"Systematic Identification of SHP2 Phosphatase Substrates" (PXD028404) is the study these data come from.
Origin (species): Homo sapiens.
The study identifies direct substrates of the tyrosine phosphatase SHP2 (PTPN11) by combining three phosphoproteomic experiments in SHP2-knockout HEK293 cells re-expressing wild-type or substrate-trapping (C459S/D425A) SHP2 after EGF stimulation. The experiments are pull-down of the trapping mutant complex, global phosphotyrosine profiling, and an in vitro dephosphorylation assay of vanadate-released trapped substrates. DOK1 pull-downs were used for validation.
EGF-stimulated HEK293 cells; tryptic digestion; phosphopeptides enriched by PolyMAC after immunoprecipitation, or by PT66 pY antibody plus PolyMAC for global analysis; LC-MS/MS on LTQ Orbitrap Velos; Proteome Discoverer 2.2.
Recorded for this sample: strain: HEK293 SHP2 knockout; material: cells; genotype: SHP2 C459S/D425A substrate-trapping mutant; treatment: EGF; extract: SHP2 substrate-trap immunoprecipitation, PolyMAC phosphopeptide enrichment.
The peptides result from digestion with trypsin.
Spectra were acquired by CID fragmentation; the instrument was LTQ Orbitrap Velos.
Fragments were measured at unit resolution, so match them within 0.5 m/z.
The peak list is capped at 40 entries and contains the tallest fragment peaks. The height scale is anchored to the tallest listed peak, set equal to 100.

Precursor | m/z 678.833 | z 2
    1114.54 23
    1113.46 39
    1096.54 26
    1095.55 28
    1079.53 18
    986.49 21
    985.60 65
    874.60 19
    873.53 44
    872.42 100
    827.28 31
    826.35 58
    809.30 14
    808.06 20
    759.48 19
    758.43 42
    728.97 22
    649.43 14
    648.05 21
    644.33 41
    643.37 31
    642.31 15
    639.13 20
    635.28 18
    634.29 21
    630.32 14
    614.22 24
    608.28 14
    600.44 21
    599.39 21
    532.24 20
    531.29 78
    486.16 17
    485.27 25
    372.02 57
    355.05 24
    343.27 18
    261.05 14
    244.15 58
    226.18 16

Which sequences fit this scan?
* Y(+79.97)QINNISTVPK, very likely

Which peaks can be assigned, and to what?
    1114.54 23 [?]
    1113.46 39 [b9 or y10]
    1096.54 26 [?]
    1095.55 28 [y10-H2O or b9-H2O]
    1079.53 18 [?]
    986.49 21 [y9 M+1]
    985.60 65 [y9]
    874.60 19 [?]
    873.53 44 [y8 M+1]
    872.42 100 [y8]
    827.28 31 [b6 M+1]
    826.35 58 [b6]
    809.30 14 [?]
    808.06 20 [?]
    759.48 19 [y7 M+1]
    758.43 42 [y7]
    728.97 22 [?]
    649.43 14 [?]
    648.05 21 [?]
    644.33 41 [y6]
    643.37 31 [?]
    642.31 15 [?]
    639.13 20 [?]
    635.28 18 [?]
    634.29 21 [?]
    630.32 14 [?]
    614.22 24 [?]
    608.28 14 [?]
    600.44 21 [?]
    599.39 21 [?]
    532.24 20 [y5 M+1]
    531.29 78 [y5]
    486.16 17 [?]
    485.27 25 [b3]
    372.02 57 [b2]
    355.05 24 [b2-NH3]
    343.27 18 [y3]
    261.05 14 [?]
    244.15 58 [y2]
    226.18 16 [y2-H2O]

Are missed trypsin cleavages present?
No missed sites.